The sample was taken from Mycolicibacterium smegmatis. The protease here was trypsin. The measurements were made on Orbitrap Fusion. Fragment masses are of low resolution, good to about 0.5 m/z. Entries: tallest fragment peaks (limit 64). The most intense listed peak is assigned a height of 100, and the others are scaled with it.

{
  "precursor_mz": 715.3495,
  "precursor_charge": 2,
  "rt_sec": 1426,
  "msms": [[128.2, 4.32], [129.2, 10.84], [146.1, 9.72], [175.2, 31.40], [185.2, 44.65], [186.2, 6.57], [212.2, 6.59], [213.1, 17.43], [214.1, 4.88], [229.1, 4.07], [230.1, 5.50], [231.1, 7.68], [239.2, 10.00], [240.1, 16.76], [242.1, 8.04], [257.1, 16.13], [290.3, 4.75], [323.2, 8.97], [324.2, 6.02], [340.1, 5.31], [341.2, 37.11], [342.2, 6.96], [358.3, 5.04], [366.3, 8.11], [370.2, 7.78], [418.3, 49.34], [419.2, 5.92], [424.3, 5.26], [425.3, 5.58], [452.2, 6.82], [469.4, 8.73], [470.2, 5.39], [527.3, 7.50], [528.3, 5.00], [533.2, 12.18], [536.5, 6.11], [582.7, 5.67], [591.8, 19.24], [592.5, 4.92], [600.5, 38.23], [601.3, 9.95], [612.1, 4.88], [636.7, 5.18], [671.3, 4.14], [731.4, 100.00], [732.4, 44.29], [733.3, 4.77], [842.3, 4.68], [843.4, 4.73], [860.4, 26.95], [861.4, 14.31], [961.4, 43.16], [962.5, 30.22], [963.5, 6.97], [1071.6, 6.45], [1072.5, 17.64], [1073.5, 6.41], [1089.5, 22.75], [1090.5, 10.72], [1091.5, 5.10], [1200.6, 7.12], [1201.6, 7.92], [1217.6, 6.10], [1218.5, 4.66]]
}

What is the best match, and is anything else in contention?
VLQQTEPTDGADR [99%]

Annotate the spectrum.
- y(1), 175.2
- a(2), 185.2
- b(2), 213.1
- y(2), 290.3
- b(3)-H2O, 323.2
- b(3), 341.2
- y(7)^2, 366.3
- y(4), 418.3
- y(4) iso1, 419.2
- b(4)-NH3, 452.2
- b(4), 469.4
- y(5), 533.2
- y(11)-H2O^2, 600.5
- y(7), 731.4
- y(7) iso1, 732.4
- y(8)-H2O, 842.3
- y(8)-NH3, 843.4
- y(8), 860.4
- y(8) iso1, 861.4
- y(9), 961.4
- y(9) iso1, 962.5
- y(10)-H2O, 1071.6
- y(10)-NH3, 1072.5
- y(10)-NH3 iso1, 1073.5
- y(10), 1089.5
- y(10) iso1, 1090.5
- y(11)-NH3, 1200.6
- y(11), 1217.6
- y(11) iso1, 1218.5

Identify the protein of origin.
Trehalase (MSMEG_4535, A0R0W9), residues 2 to 14.